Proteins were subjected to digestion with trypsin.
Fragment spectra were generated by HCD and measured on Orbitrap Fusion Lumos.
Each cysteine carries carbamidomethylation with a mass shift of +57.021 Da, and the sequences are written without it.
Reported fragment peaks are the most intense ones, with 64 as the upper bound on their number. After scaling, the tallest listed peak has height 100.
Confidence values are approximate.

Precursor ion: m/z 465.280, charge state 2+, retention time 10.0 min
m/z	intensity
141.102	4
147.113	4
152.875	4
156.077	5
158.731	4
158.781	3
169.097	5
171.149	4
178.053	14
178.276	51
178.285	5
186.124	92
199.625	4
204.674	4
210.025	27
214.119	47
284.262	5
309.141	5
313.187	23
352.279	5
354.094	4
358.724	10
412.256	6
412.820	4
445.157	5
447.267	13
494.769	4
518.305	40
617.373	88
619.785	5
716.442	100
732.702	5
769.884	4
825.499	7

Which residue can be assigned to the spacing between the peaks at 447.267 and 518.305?
Observed difference: 71.038. Matching residue: alanine (A). Residue mass: 71.037.

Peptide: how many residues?
A total of 9 residues.

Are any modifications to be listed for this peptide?
Nope.

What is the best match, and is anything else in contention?
NVVVAGRSK
Est. probability: 99%

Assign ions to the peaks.
- 147.113: y1
- 186.124: a2
- 214.119: b2
- 313.187: b3
- 358.724: y7^2+
- 412.256: b4
- 447.267: y4
- 518.305: y5
- 617.373: y6
- 716.442: y7

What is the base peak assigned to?
Assignment for m/z 716.442: y7, i.e. the last 7 residues (VVAGRSK), charge 1+.

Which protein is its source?
Bifunctional methylenetetrahydrofolate dehydrogenase/cyclohydrolase 2, mitochondrial (MTHFD2L, Q9H903, Homo sapiens), residues 209 to 217 (other genes whose proteins hold it: 3).

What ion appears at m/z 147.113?
At m/z 147.113 the ion is y1, which denotes the last residue (K), charge 1+.

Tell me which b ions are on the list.
b2, b3 and b4.